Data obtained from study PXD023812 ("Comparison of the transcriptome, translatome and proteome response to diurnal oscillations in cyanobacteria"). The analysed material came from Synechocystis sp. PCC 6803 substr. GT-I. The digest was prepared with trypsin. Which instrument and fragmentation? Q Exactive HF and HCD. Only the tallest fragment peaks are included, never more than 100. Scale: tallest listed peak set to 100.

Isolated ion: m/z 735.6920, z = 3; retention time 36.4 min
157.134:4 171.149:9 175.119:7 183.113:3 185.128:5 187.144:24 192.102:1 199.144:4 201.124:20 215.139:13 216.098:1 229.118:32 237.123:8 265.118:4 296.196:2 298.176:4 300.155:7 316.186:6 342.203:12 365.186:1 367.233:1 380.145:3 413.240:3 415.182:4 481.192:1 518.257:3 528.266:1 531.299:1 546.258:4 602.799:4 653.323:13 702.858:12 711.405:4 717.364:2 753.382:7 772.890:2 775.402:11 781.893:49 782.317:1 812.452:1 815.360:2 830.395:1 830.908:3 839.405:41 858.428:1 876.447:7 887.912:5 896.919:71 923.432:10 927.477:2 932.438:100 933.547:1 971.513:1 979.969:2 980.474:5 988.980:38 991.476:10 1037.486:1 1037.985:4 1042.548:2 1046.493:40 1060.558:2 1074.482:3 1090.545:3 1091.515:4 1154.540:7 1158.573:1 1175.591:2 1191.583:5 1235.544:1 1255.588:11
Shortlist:
1. IDIADDGTVTIASSEGERAER - confident
Molecular formula: C89H149N27O38; Calculated monoisotopic mass: 2204.0557 Da; Precursor mass error: -0.7 ppm; Explained intensity: 81%; Backbone bonds with an ion: 14 of 20; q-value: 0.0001; Organism: Synechocystis sp.; Measured neutral mass: 2204.054 Da
Identified fragments: 175.119 y1; 531.299 y4; 717.364 y6; 1091.515 y10; 546.258 y10++; 602.799 y11++; 653.323 y12++; 702.858 y13++; 753.382 y14++; 781.893 y15++; 839.405 y16++; 896.919 y17++; 932.438 y18++; 988.980 y19++; 1046.493 y20++; 229.118 b2; 342.203 b3; 413.240 b4; 528.266 b5; 1074.482 y10-NH3; 772.890 y15-H2O++; 830.395 y16-H2O++; 887.912 y17-H2O++; 923.432 y18-H2O++; 979.969 y19-H2O++; 980.474 y19-NH3++; 1037.486 y20-H2O++; 1037.985 y20-NH3++; 201.124 a2; 157.134 int. IA-CO; 185.128 int. IA; 187.144 int. TI-CO; 215.139 int. TI; 300.155 int. DIA; 415.182 int. DIAD